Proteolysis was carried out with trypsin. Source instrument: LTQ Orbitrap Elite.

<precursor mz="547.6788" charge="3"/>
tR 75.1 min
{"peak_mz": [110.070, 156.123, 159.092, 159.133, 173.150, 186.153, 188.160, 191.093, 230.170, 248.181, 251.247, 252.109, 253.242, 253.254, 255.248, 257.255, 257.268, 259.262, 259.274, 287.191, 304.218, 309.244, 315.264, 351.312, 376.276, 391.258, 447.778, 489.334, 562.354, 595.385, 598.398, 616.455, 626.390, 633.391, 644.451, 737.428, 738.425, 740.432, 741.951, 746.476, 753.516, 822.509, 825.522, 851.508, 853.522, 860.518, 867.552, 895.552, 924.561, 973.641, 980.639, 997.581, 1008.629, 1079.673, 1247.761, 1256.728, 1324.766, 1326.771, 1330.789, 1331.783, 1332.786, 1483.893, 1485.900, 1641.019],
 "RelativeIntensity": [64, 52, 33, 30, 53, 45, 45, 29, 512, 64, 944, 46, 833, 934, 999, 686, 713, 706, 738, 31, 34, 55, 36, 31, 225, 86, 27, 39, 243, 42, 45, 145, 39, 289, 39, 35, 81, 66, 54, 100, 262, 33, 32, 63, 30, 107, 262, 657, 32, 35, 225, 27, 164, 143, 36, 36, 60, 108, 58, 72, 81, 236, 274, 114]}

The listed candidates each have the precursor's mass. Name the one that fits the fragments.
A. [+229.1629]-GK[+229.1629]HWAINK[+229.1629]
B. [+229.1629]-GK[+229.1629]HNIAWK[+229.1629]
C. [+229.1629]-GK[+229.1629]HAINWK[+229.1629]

B; [+229.1629]-GK[+229.1629]HNIAWK[+229.1629]. b and y ions matched to peaks: 7 for A, 12 for B and 9 for C.

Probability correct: 0.90
Fragment matches:
m/z 895.55: b4
m/z 230.17: tag ion
m/z 633.39: y3
m/z 867.55: a4
m/z 753.52: a3
m/z 562.35: y2
m/z 376.28: y1
m/z 980.64: a5
m/z 1008.63: b5
m/z 616.46: a2
m/z 1079.67: b6
m/z 1641.02: precursor
m/z 860.52: y5
m/z 746.48: y4
m/z 391.26: b3++
m/z 110.07: imm H
m/z 644.45: b2
m/z 159.09: imm W
m/z 287.19: b1
m/z 997.58: y6